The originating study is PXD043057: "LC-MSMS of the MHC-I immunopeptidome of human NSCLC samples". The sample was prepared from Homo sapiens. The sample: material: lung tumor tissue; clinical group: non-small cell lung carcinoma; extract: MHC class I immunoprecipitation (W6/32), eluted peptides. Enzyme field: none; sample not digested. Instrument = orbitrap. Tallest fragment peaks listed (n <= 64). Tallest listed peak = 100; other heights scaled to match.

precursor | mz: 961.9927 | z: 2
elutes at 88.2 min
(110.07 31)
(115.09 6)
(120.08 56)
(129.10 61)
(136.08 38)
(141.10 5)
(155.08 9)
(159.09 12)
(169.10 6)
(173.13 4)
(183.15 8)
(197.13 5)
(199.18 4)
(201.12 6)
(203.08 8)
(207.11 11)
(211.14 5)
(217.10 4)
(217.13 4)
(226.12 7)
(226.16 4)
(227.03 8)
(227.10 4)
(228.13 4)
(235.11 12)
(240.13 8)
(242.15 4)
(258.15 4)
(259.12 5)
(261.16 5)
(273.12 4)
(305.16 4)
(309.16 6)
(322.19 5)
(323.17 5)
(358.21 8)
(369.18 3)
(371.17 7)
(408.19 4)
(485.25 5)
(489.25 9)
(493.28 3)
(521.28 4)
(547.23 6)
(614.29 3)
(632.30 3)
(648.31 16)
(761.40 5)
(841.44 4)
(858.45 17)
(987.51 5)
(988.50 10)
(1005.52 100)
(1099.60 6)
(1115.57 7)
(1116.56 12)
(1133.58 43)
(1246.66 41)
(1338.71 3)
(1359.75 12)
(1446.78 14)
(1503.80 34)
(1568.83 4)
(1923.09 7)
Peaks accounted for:
120.08 imm(F)
136.08 imm(Y)
173.13 internal SL-CO
201.12 internal SL
207.11 a2
217.10 b2-H2O
226.12 internal QP
235.11 b2
240.13 internal GSL-H2O
242.15 internal LQ
258.15 internal GSL
261.16 internal FI
273.12 internal SGQ
305.16 y2-NH3
322.19 y2
358.21 internal PFI
485.25 y3
521.28 internal PFIY
648.31 y4
761.40 y5
988.50 y7-NH3
1005.52 y7
1116.56 y8-NH3
1133.58 y8
1246.66 y9
1359.75 y10
1446.78 y11
1503.80 y12
Top hit: FSGQGSLLQPFIYYRF
Estimated confidence: 99%
Molecular formula: C94H131N21O23
Mass error: -0.9 ppm
Intensity explained: 62%
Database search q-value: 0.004
From protein: Transmembrane protein 33 (TMEM33, P57088)
Residues: 176-191
Precursor neutral mass: 1921.971 Da